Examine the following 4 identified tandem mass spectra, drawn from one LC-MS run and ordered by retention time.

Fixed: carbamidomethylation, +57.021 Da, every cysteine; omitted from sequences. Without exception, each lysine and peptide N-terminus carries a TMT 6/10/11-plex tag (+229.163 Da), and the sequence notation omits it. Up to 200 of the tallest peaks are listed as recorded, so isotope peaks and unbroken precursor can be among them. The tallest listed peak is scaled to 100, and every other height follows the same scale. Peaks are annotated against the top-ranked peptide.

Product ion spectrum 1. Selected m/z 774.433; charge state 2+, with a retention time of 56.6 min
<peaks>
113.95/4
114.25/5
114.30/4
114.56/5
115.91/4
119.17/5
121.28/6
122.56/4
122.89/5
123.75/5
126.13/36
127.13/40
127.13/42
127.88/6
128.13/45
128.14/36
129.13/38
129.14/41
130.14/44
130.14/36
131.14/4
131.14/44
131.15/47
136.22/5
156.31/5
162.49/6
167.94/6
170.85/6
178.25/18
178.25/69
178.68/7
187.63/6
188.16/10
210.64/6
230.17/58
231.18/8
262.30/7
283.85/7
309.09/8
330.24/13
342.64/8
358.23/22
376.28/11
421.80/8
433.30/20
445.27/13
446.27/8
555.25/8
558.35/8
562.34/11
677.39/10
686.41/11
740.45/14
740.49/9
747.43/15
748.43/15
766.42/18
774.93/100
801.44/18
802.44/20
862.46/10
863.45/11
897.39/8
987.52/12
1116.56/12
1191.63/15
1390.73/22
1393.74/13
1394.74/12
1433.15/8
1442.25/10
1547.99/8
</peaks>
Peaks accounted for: 376.28 y1 +K, 433.30 y2 +G, 562.34 y3 +E, 747.43 y5 +AN, 862.46 y6 +D, 358.23 b1 +Q, 445.27 b2 +S, 558.35 b3 +I, 686.41 b4 +Q, 801.44 b5 +D, 330.24 a1, 230.17 cleaved tag, 126.13 reporter, 127.13 reporter, 127.13 reporter, 128.13 reporter, 128.14 reporter, 129.13 reporter, 129.14 reporter, 130.14 reporter, 130.14 reporter, 131.14 reporter, 131.14 reporter, 131.15 reporter, 231.18 cleaved tag isotope, 446.27 b2 isotope, 748.43 y5 isotope
Top candidate: QSIQDANEGK - 99%
Modified residues: only the fixed ones
Taxon: Desulfitobacterium hafniense
Measured neutral mass: 1546.851 Da
Order not shown by the fragments: A6-N7

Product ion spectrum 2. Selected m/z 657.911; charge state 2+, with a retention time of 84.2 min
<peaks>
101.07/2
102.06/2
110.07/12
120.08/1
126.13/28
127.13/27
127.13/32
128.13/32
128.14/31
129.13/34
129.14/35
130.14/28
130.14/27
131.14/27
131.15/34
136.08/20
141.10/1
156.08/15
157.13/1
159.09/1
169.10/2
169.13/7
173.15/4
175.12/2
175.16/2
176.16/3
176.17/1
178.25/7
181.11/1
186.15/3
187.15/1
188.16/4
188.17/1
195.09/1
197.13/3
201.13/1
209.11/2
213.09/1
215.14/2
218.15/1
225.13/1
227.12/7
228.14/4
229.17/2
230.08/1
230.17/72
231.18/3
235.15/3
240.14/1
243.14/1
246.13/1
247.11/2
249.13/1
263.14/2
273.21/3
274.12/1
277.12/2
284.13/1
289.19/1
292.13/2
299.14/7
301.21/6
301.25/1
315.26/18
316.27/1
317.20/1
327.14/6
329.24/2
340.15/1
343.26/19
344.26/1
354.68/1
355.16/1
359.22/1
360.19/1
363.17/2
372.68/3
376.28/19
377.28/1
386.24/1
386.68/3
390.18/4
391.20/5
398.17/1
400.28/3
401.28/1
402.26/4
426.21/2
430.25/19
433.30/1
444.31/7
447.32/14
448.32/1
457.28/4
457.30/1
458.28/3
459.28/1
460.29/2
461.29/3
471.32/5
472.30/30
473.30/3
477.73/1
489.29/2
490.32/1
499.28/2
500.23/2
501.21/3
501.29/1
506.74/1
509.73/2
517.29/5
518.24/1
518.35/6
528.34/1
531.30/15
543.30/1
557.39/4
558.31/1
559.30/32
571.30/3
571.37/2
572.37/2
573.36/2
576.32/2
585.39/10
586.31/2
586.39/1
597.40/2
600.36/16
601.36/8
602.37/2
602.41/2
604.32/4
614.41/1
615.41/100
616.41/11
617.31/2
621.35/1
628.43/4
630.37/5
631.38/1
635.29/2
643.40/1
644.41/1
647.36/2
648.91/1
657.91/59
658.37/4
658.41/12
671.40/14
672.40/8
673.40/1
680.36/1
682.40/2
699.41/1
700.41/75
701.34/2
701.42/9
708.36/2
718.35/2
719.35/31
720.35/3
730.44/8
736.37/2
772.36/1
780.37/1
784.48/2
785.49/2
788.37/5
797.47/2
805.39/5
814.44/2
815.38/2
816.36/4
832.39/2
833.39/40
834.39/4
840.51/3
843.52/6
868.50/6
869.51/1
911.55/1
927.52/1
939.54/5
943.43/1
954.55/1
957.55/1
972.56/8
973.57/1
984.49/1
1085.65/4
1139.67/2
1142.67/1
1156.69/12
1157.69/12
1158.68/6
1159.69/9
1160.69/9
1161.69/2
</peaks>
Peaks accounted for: 376.28 y1 +K, 447.32 y2 +A, 518.35 y3 +A, 615.41 y4 +P, 730.44 y5 +D, 843.52 y6 +L, 972.56 y7 +E, 343.26 b1 +I, 472.30 b2 +E, 585.39 b3 +L, 700.41 b4 +D, 797.47 b5 +P, 868.50 b6 +A, 939.54 b7 +A, 597.40 y4-H2O, 954.55 y7-H2O, 682.40 b4-H2O, 315.26 a1, 444.31 a2, 557.39 a3, 840.51 a6, 911.55 a7, 648.91 precursor-H2O²⁺, 657.91 precursor²⁺, 240.14 PAA internal, 284.13 DPA internal, 355.16 DPAA internal, 102.06 imm(E), 230.17 cleaved tag, 126.13 reporter, 127.13 reporter, 127.13 reporter, 128.13 reporter, 128.14 reporter, 129.13 reporter, 129.14 reporter, 130.14 reporter, 130.14 reporter, 131.14 reporter, 131.15 reporter, 231.18 cleaved tag isotope, 316.27 a1 isotope, 344.26 b1 isotope, 377.28 y1 isotope, 448.32 y2 isotope, 473.30 b2 isotope, 586.39 b3 isotope, 616.41 y4 isotope, 658.41 precursor²⁺ isotope, 701.42 b4 isotope, 869.51 b6 isotope, 973.57 y7 isotope
Top candidate: IELDPAAK - 99%
Modified residues: only the fixed ones
Taxon: Desulfitobacterium hafniense
Measured neutral mass: 1313.807 Da
Order not shown by the fragments: none

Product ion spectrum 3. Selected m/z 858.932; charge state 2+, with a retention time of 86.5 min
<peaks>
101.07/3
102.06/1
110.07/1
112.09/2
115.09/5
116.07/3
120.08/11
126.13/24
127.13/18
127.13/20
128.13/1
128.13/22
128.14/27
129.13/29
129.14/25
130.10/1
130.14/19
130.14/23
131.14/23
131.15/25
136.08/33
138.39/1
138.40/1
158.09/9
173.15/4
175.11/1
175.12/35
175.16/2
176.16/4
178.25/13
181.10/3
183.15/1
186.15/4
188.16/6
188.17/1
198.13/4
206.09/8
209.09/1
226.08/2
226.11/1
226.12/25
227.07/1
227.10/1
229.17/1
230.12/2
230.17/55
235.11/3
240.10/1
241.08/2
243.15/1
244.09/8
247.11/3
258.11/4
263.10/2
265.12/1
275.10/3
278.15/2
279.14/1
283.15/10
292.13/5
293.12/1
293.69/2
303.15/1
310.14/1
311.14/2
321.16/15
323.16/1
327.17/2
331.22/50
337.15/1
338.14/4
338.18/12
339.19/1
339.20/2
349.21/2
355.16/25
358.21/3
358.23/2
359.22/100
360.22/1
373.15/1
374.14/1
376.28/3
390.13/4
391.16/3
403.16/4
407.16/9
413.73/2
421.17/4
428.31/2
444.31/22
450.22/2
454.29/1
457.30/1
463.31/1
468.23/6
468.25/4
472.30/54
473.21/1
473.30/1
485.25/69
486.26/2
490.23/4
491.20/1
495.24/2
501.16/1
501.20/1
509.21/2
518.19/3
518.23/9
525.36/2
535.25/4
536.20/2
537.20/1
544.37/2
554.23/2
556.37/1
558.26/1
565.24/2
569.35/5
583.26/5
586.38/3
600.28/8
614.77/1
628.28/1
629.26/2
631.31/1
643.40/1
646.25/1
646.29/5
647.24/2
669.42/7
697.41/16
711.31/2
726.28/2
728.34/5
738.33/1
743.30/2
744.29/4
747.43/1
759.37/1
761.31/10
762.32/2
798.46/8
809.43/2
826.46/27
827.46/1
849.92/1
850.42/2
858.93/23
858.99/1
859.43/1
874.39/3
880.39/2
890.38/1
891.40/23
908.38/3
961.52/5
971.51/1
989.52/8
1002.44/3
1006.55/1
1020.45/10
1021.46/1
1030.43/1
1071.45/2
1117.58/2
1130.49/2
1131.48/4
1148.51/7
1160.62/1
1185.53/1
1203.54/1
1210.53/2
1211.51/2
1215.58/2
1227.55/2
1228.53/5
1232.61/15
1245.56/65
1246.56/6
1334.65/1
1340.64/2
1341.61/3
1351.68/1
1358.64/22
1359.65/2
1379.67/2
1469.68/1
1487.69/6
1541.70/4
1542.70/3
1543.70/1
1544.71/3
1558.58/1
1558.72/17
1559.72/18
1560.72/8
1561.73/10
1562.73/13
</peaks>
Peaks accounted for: 175.12 y1 +R, 338.18 y2 +Y, 485.25 y3 +F, 600.28 y4 +D, 728.34 y5 +Q, 891.40 y6 +Y, 1020.45 y7 +E, 1148.51 y8 +Q, 1245.56 y9 +P, 1358.64 y10 +L, 359.22 b1 +E, 472.30 b2 +L, 569.35 b3 +P, 697.41 b4 +Q, 826.46 b5 +E, 989.52 b6 +Y, 1117.58 b7 +Q, 1232.61 b8 +D, 1379.67 b9 +F, 158.09 y1-NH3, 321.16 y2-NH3, 468.23 y3-NH3, 583.26 y4-NH3, 711.31 y5-NH3, 1002.44 y7-H2O, 1130.49 y8-H2O, 1131.48 y8-NH3, 1227.55 y9-H2O, 1228.53 y9-NH3, 614.77 y9-NH3²⁺, 1340.64 y10-H2O, 1341.61 y10-NH3, 454.29 b2-H2O, 809.43 b5-NH3, 971.51 b6-H2O, 1215.58 b8-NH3, 331.22 a1, 444.31 a2, 669.42 a4, 798.46 a5, 961.52 a6, 1351.68 a9, 849.92 precursor-H2O²⁺, 850.42 precursor-NH3²⁺, 858.93 precursor²⁺, 198.13 PQ-CO internal, 226.12 PQ internal, 230.12 QE-CO internal, 235.11 DF-CO internal, 240.10 QE-H2O internal, 244.09 QD internal, 258.11 QE internal, 263.10 DF internal, 265.12 EY-CO internal, 275.10 EY-H2O internal, 283.15 FY-CO internal, 292.13 YQ internal, 293.12 EY internal, 311.14 FY internal, 337.15 PQE-H2O internal, 339.20 LPQ internal, 355.16 PQE internal, 391.16 QDF internal, 403.16 QEY-H2O internal, 407.16 YQD internal, 421.17 QEY internal, 468.25 LPQE internal, 518.23 PQEY internal, 536.20 EYQD internal, 554.23 YQDF internal, 646.29 PQEYQ internal, 761.31 PQEYQD internal, 101.07 imm(Q), 102.06 imm(E), 112.09 imm(R-NH3), 120.08 imm(F), 136.08 imm(Y), 230.17 cleaved tag, 126.13 reporter, 127.13 reporter, 127.13 reporter, 128.13 reporter, 128.13 reporter, 128.14 reporter, 129.13 reporter, 129.14 reporter, 130.14 reporter, 130.14 reporter, 131.14 reporter, 131.15 reporter, 339.19 y2 isotope, 360.22 b1 isotope, 473.30 b2 isotope, 486.26 y3 isotope, 537.20 EYQD internal isotope, 762.32 PQEYQD internal isotope, 827.46 b5 isotope, 859.43 precursor²⁺ isotope, 1021.46 y7 isotope, 1246.56 y9 isotope, 1359.65 y10 isotope
Top candidate: ELPQEYQDFYR - 99%
Modified residues: only the fixed ones
Taxon: Desulfitobacterium hafniense
Measured neutral mass: 1715.849 Da
Order not shown by the fragments: none

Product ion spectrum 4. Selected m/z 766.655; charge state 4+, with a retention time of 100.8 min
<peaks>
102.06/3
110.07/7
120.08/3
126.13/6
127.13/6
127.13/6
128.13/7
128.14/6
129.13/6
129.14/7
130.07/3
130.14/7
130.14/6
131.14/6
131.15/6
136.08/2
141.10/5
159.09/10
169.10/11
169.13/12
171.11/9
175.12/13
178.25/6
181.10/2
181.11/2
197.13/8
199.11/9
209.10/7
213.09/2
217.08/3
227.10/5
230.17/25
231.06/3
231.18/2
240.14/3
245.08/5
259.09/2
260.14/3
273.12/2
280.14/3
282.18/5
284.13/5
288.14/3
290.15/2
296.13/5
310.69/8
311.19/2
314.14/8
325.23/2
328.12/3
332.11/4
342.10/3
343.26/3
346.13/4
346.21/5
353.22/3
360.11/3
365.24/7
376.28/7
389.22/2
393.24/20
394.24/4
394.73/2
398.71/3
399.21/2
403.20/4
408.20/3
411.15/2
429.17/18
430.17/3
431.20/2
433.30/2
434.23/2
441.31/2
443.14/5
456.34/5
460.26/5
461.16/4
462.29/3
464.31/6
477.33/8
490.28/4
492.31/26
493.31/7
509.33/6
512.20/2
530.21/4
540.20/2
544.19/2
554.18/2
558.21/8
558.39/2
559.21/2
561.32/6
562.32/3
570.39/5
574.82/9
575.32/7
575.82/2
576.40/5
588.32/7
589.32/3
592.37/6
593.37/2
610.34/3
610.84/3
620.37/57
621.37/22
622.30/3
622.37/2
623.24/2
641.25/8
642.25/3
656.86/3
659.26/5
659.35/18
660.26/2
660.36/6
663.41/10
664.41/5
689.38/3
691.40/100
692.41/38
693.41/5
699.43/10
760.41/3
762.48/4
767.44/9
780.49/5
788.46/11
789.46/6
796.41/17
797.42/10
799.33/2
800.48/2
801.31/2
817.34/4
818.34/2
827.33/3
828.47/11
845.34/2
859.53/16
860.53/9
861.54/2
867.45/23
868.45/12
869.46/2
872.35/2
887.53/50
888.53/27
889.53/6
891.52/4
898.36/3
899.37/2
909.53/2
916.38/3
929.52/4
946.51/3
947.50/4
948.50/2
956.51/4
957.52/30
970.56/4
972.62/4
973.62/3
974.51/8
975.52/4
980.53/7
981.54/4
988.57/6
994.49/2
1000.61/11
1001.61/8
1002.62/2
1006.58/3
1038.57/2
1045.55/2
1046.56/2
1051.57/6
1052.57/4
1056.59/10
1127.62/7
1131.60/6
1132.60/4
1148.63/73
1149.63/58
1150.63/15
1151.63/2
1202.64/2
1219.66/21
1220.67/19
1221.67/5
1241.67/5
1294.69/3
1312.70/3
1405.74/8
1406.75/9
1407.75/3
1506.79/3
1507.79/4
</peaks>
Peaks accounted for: 175.12 y1 +R, 290.15 y2 +D, 389.22 y3 +V, 460.26 y4 +A, 588.32 y5 +Q, 659.35 y6 +A, 796.41 y7 +H, 398.71 y7²⁺, 867.45 y8 +A, 434.23 y8²⁺, 980.53 y9 +I, 1051.57 y10 +A, 1148.63 y11 +P, 574.82 y11²⁺, 1219.66 y12 +A, 610.34 y12²⁺, 1405.74 y13 +W, 1506.79 y14 +T, 393.24 b1 +Y, 492.31 b2 +V, 620.37 b3 +Q, 691.40 b4 +A, 788.46 b5 +P, 887.53 b6 +V, 1000.61 b7 +I, 273.12 y2-NH3, 1131.60 y11-NH3, 1202.64 y12-NH3, 365.24 a1, 464.31 a2, 592.37 a3, 663.41 a4, 859.53 a6, 972.62 a7, 141.10 AP-CO internal, 169.10 AP internal, 169.13 PV-CO internal, 171.11 AV internal, 181.10 PT-H2O internal, 181.11 AH-CO internal, 197.13 PV internal, 199.11 PT internal, 209.10 AH internal, 217.08 TD internal, 231.06 DD internal, 240.14 APA internal, 245.08 DE internal, 260.14 TW-CO internal, 280.14 AHA internal, 282.18 PAI internal, 288.14 TW internal, 296.13 PTD-H2O internal, 314.14 PTD internal, 328.12 DET-H2O internal, 332.11 TDD internal, 342.10 DDE-H2O internal, 346.13 DET internal, 353.22 APAI internal, 360.11 DDE internal, 408.20 AHAQ internal, 429.17 PTDD internal, 461.16 TDDE internal, 490.28 PAIAH internal, 558.21 PTDDE internal, 561.32 PAIAHA internal, 659.26 PTDDET internal, 102.06 imm(E), 110.07 imm(H), 136.08 imm(Y), 159.09 imm(W), 230.17 cleaved tag, 126.13 reporter, 127.13 reporter, 127.13 reporter, 128.13 reporter, 128.14 reporter, 129.13 reporter, 129.14 reporter, 130.14 reporter, 130.14 reporter, 131.14 reporter, 131.15 reporter, 231.18 cleaved tag isotope, 394.24 b1 isotope, 399.21 y7²⁺ isotope, 430.17 PTDD internal isotope, 493.31 b2 isotope, 559.21 PTDDE internal isotope, 562.32 PAIAHA internal isotope, 575.32 y11²⁺ isotope, 575.82 y11²⁺ 2nd isotope, 589.32 y5 isotope, 593.37 a3 isotope, 610.84 y12²⁺ isotope, 621.37 b3 isotope, 622.37 b3 2nd isotope, 660.26 PTDDET internal isotope, 660.36 y6 isotope, 664.41 a4 isotope, 692.41 b4 isotope, 693.41 b4 2nd isotope, 789.46 b5 isotope, 797.42 y7 isotope, 860.53 a6 isotope, 861.54 a6 2nd isotope, 868.45 y8 isotope, 869.46 y8 2nd isotope, 888.53 b6 isotope, 889.53 b6 2nd isotope, 973.62 a7 isotope, 981.54 y9 isotope, 1001.61 b7 isotope, 1002.62 b7 2nd isotope, 1052.57 y10 isotope, 1132.60 y11-NH3 isotope, 1149.63 y11 isotope, 1150.63 y11 2nd isotope, 1151.63 y11 3rd isotope, 1220.67 y12 isotope, 1221.67 y12 2nd isotope, 1406.75 y13 isotope, 1407.75 y13 2nd isotope, 1507.79 y14 isotope
Top candidate: YVQAPVIPTDDETWAPAIAHAQAVDR - 99%
Modified residues: only the fixed ones
Taxon: Desulfitobacterium hafniense
Measured neutral mass: 3062.591 Da
Order not shown by the fragments: P8-E12

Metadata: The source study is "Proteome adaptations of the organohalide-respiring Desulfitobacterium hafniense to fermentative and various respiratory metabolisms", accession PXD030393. Derived from Desulfitobacterium hafniense DCB-2. Desulfitobacterium hafniense strain DCB-2 was grown in six conditions (pyruvate fermentation and five respiratory combinations of electron donors: pyruvate, lactate, H2; and acceptors: fumarate, the organohalide 3-chloro-4-hydroxyphenylacetate) to identify proteins linked to each energy metabolism. Triplicate cultures (18 samples) were split over two TMT10plex sets with a pooled bridge channel, each set fractionated into 12 OFF-Gel fractions. Peptides were generated by digestion with trypsin. Spectra were recorded on Orbitrap Fusion Lumos using HCD fragmentation.